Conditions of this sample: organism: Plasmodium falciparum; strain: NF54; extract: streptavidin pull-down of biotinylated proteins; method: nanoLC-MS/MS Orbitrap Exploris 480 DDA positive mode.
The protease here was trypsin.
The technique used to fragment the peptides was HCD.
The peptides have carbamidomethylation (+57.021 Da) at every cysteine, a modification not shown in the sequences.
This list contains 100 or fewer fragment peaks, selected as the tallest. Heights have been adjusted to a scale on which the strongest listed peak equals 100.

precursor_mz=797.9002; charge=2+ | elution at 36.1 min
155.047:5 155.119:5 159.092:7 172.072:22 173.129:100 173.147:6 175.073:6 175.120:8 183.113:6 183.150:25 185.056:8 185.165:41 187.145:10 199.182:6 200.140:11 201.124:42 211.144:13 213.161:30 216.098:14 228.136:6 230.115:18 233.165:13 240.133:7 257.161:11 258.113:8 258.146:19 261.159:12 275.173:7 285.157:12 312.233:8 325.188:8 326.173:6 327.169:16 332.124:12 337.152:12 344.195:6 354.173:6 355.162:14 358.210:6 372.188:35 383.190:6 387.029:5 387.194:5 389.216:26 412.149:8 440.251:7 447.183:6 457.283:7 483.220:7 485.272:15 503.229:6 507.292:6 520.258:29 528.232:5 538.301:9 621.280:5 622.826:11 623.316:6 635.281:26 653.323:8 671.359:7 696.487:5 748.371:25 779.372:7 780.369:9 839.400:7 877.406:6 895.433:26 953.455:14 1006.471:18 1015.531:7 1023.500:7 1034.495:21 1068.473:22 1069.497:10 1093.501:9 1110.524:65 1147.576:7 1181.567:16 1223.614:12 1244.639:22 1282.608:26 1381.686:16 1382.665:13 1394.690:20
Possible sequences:
- SIGNISQFLDMNQK [0.99]
Chemical formula: C68H111N19O23S
Share of listed intensity explained: 53%
Neutral mass: 1593.786 Da
Order taken from the database: S1-I2, Q13-K14
Labelled peaks: 172.072 [GN internal]; 173.129 [a2+]; 183.113 [b2-H2O+]; 200.140 [NI-CO internal]; 201.124 [b2+]; 216.098 [SQ internal]; 228.136 [NI internal]; 233.165 [FL-CO internal]; 240.133 [b3-H2O+]; 257.161 [y2-H2O+]; 258.146 [b3+]; 261.159 [FL internal]; 275.173 [y2+]; 285.157 [IGN internal]; 344.195 [a4+]; 354.173 [b4-H2O+]; 355.162 [b4-NH3+]; 372.188 [b4+]; 389.216 [y3+]; 457.283 [a5+]; 485.272 [b5+]; 503.229 [y4-NH3+]; 520.258 [y4+]; 635.281 [y5+]; 748.371 [y6+]; 895.433 [y7+]; 1006.471 [y8-NH3+]; 1023.500 [y8+]; 1093.501 [y9-NH3+]; 1110.524 [y9+]; 1223.614 [y10+]; 1394.690 [y12+]
Probably mixed in: VIVTIDNWDIYSR, charge 2, m/z 797.42; its peaks: 175.120 [y1+]; 213.161 [b2+]; 538.301 [y4+]; 953.455 [y7+]; 1068.473 [y8+]; 1181.567 [y9+]; 1282.608 [y10+]; 1381.686 [y11+]